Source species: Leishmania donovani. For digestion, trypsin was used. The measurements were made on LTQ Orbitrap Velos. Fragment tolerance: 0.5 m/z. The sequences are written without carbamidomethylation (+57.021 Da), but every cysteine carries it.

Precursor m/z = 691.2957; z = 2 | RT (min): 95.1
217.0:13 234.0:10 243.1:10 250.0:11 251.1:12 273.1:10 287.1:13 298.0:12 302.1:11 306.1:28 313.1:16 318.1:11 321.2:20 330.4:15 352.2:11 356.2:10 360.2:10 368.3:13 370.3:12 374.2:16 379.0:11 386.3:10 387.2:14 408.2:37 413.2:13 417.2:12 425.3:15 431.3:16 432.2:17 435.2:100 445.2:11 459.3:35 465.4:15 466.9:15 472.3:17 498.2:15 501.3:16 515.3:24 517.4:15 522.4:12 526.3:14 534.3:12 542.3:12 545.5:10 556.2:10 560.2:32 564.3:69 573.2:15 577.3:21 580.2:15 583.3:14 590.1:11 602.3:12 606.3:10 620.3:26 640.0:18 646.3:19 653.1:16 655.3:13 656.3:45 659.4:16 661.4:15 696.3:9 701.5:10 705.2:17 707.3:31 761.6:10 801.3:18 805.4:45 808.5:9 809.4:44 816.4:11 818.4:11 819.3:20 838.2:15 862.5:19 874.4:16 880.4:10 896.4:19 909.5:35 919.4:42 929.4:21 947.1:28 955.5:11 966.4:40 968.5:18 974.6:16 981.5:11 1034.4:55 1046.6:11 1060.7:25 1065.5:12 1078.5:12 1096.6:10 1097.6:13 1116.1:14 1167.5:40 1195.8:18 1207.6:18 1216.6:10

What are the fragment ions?
306.1 = y2 +MR; 435.2 = y3 +E; 564.3 = y4 +E; 805.4 = y6 +QL; 919.4 = y7 +N; 1034.4 = y8 +D; 217.0 = b2 +DT; 705.2 = b6; 818.4 = b7 +L; 417.2 = y3-H2O; 445.2 = b4-H2O; 801.3 = b7-NH3

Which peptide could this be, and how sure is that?
DTMDNQLEEMR [almost certain]

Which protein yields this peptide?
Insulinase (Peptidase M16) family protein (CGC20_22680, A0A504Y1K4), residues 159 to 169; it is shared, with other genes numbering 1.